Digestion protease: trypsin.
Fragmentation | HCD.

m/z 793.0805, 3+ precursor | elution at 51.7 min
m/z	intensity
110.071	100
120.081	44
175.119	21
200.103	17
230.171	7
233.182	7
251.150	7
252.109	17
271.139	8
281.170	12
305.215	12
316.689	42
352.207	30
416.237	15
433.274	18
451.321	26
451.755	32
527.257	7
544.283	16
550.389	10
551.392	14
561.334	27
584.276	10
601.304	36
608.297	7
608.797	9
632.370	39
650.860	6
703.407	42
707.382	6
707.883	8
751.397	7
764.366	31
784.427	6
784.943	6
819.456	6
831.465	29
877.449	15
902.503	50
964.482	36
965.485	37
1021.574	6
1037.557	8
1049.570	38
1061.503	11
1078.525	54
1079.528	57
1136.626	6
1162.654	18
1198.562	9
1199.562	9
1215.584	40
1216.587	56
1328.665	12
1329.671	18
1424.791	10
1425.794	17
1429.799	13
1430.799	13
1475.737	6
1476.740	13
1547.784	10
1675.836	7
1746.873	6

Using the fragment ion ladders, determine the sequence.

Given a precursor m/z of 793.0805 and a charge of 3+, the neutral mass equals 2376.220 Da.

The y series is read from the C-terminus and starts from water plus a proton (19.018):
y1 175.119: +156.101 = R
y 544.283: +369.164 = a gap, left open
y 601.304: +57.021 = G
y 764.366: +163.062 = Y
y 877.449: +113.083 = L/I
y 964.482: +87.033 = S
y 1078.525: +114.043 = N
y 1215.584: +137.059 = H
y 1328.665: +113.081 = L/I
y 1475.737: +147.072 = F
Final y -> MH+: 901.49 = a gap, left open

Reading the b ions from the N-terminus, with a proton (1.007) as the start:
b1 433.274: +432.267 = Q with the terminal +304.21
b2 561.334: +128.060 = Q
b3 632.370: +71.036 = A
b4 703.407: +71.037 = A
b5 831.465: +128.058 = Q
b6 902.503: +71.038 = A
b7 1049.570: +147.067 = F
b8 1162.654: +113.084 = L/I

That gives [TMTpro]-QQAAQAFLHNSLYG<369.164>R; these steps do not settle the rest. Read L as L or I.

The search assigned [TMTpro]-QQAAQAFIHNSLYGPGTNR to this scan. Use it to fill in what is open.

PGTN weighs 369.165, for the gap of 369.164.
Peptide mass: 2376.226 Da (calculated).

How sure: 99%
Ion assignments: 110.071 is imm. H; 120.081 is imm. F; 175.119 is y1; 200.103 is int. QA; 251.150 is int. IH; 252.109 is int. HN; 271.139 is int. QAA; 305.215 is cleaved tag; 433.274 is b1; 527.257 is y5-NH3; 544.283 is y5; 561.334 is b2; 584.276 is y6-NH3; 601.304 is y6; 608.297 is y11 2+; 608.797 is y11 2+ isotope; 632.370 is b3; 703.407 is b4; 707.382 is b10 2+; 707.883 is b10 2+ isotope; 764.366 is y7; 831.465 is b5; 877.449 is y8; 902.503 is b6; 964.482 is y9; 965.485 is y9 isotope; 1021.574 is a7; 1049.570 is b7; 1061.503 is y10-NH3; 1078.525 is y10; 1079.528 is y10 isotope; 1162.654 is b8; 1198.562 is y11-NH3; 1199.562 is y11-NH3 isotope; 1215.584 is y11; 1216.587 is y11 isotope; 1328.665 is y12; 1329.671 is y12 isotope; 1475.737 is y13